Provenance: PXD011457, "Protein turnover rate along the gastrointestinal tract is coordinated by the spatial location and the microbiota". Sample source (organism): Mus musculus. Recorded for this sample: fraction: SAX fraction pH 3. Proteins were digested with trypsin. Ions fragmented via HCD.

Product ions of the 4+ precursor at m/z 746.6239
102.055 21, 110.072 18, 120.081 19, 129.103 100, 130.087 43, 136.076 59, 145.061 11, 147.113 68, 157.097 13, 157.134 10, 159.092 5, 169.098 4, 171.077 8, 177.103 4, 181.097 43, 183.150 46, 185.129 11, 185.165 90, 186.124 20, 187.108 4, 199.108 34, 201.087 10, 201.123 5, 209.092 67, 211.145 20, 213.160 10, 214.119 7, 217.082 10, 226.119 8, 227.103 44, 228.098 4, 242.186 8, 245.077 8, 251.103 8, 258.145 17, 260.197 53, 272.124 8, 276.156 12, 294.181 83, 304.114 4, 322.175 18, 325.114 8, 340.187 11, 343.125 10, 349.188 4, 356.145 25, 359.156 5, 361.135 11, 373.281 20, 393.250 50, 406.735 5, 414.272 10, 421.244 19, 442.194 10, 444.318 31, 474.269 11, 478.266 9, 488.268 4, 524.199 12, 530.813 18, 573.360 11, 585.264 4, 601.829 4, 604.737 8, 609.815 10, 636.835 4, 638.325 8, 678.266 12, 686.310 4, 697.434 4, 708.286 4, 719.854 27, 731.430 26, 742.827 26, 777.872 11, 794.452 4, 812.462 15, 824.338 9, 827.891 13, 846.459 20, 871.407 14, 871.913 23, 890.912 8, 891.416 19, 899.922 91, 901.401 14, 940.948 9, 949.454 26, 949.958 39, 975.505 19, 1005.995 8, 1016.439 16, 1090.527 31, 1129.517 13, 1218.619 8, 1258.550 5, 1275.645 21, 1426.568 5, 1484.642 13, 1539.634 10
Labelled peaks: 147.113 is y1 +K, 276.156 is y2 +E, 585.264 is y5 +HGD, 686.310 is y6 +T, 901.401 is y8 +TN, 1016.439 is y9 +D, 1129.517 is y10 +I, 1258.550 is y11 +E, 1484.642 is y13 +PE, 742.827 is y13^2+, 891.416 is y16^2+ +SPL, 185.129 is b2 +AL, 697.434 is b6, 812.462 is b7 +D, 406.735 is b7^2+, 488.268 is b8^2+ +Y, 601.829 is b10^2+ +LN, 129.103 is y1-H2O, 130.087 is y1-NH3, 258.145 is y2-H2O, 442.194 is y8-H2O^2+, 794.452 is b7-H2O, 636.835 is b11-NH3^2+, 157.134 is a2, 322.175 is int LPE-H2O, 340.187 is int LPE, 356.145 is int PEE, 102.055 is E immonium, 110.072 is H immonium, 136.076 is Y immonium
First choice: ALRKLDDYLNSPLPEEIDTNTHGDEK
Posterior probability: 0.99
Mods: none; Chemical formula: C128H203N35O47; Calculated mass: 2982.4571 Da; Mass error: +3.2 ppm; Share of listed intensity explained: 30%; Bonds covered: 14 of 25; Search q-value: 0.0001; From protein: Chloride intracellular channel protein 5 (Clic5, Q8BXK9); Organism: Mus musculus